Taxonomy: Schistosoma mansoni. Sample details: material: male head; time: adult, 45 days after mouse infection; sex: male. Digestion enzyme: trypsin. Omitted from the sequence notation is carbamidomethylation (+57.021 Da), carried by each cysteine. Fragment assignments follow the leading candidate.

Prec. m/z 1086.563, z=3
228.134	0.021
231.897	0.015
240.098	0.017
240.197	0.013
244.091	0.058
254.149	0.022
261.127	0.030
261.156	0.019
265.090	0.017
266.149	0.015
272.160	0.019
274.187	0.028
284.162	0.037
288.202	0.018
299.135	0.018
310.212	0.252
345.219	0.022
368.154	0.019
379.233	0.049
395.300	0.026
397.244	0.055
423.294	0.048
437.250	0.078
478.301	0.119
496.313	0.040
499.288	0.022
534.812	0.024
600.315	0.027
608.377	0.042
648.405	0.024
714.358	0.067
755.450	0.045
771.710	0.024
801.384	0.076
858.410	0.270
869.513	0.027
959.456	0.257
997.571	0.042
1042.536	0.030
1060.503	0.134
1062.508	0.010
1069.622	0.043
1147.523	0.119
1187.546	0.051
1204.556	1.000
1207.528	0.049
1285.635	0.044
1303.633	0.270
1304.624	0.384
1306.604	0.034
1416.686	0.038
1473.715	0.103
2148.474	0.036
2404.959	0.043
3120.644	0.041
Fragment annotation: 1204.556 (y11+), 1303.633 (y12+), 858.410 (y7+), 959.456 (y8+), 310.212 (internal VPL), 1060.503 (y9+), 478.301 (b5-H2O+), 1147.523 (y10+), 1473.715 (y14+), 437.250 (y3+), 801.384 (y6+), 714.358 (y5+), 244.091 (internal DQ), 397.244 (b4+), 1187.546 (y11-NH3+), 379.233 (b4-H2O+), 423.294 (internal PLVI), 1285.635 (y12-H2O+), 608.377 (internal PLVIGQ), 496.313 (b5+), 1416.686 (y13+), 284.162 (b3+), 274.187 (y2+), 600.315 (y4+), 648.405 (b7-H2O+), 254.149 (internal TGI-H2O), 272.160 (internal TGI), 266.149 (b3-H2O+)
Proposed peptide: SVPLVIGQFLEAVDQSTGIVGSTTGSNYYVR (confidence 99%)
PTMs: none | Chemical formula: C145H229N37O48 | Calculated monoisotopic mass: 3256.6616 Da | Bonds covered: 16 of 30 | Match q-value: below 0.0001